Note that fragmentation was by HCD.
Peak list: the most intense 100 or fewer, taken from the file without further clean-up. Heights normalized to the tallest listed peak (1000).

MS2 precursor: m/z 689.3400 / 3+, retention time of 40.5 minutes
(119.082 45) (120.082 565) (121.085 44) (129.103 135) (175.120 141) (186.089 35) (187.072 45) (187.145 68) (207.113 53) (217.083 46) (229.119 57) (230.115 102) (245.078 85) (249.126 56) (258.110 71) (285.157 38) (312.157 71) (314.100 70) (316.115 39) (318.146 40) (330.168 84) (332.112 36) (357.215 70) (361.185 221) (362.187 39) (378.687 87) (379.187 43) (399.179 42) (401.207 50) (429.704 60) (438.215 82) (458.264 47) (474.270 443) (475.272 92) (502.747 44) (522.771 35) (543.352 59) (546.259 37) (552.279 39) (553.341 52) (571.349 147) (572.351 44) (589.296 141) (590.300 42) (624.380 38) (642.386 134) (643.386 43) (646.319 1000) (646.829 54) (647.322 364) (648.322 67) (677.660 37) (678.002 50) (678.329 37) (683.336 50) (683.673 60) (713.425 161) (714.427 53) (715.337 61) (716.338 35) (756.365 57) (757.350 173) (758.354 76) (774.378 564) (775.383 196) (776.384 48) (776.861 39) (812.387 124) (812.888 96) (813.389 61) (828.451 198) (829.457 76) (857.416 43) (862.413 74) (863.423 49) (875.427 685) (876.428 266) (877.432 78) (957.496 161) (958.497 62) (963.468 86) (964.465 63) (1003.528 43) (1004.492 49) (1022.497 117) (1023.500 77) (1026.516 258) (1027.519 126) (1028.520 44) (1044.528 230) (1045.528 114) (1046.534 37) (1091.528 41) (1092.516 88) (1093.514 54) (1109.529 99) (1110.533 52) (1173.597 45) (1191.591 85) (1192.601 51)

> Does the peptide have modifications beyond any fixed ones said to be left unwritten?
No modification to report.

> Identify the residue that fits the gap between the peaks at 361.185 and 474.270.
Here the gap is 113.085, a match for leucine or isoleucine (L/I) with its residue mass of 113.084.

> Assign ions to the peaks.
120.08: immonium F; 121.09: immonium F isotope; 175.12: y1+; 186.09: int(QG); 187.07: int(AD); 217.08: int(DT); 229.12: int(ID); 230.12: int(TQ); 245.08: int(DE); 249.13: int(FT); 258.11: int(AAD); 312.16: int(IDT-H2O); 314.10: int(DES-H2O); 316.12: int(ADE); 330.17: int(IDT); 332.11: int(DES); 357.22: b3+; 361.19: y3+; 362.19: y3+ isotope; 378.69: y7-H2O++; 379.19: y7-H2O++ isotope; 401.21: int(DTIA); 429.70: y8-NH3++; 438.22: y8++; 458.26: b4+; 474.27: y4+; 475.27: y4+ isotope; 502.75: y9-H2O++; 522.77: b10++; 543.35: a5+; 546.26: y10-H2O++; 553.34: b5-H2O+; 571.35: b5+; 572.35: b5+ isotope; 589.30: y5+; 590.30: y5+ isotope; 624.38: b6-H2O+; 642.39: b6+; 643.39: b6+ isotope; 646.32: y6+; 646.83: b12++; 647.32: y6+ isotope; 648.32: y6+ 2nd isotope; 683.34: precursor-H2O+++; 683.67: precursor-H2O+++ isotope; 713.43: b7+; 714.43: b7+ isotope; 756.37: y7-H2O+; 757.35: y7-NH3+; 758.35: y7-NH3+ isotope; 774.38: y7+; 775.38: y7+ isotope; 776.38: y7+ 2nd isotope; 828.45: b8+; 829.46: b8+ isotope; 857.42: y8-H2O+; 875.43: y8+; 876.43: y8+ isotope; 877.43: y8+ 2nd isotope; 957.50: b9+; 958.50: b9+ isotope; 1004.49: y9-H2O+; 1022.50: y9+; 1023.50: y9+ isotope; 1026.52: b10-H2O+; 1027.52: b10-H2O+ isotope; 1028.52: b10-H2O+ 2nd isotope; 1044.53: b10+; 1045.53: b10+ isotope; 1046.53: b10+ 2nd isotope; 1109.53: y10+; 1110.53: y10+ isotope; 1191.59: b11+; 1192.60: b11+ isotope

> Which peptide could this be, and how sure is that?
1. KIDTIAADESFTQGDLGER 99%

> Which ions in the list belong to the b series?
b3, b4, b5, b6, b7, b8, b9, b10, b11 and b12.

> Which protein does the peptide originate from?
Ephrin type-A receptor 7 (EPHA7, Q15375), residues 145 to 163; the same sequence is also encoded elsewhere (other genes: 1).

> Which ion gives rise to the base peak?
The peak at m/z 646.319 comes from y6+, that is, the last 6 residues (GDLGER), charge 1+.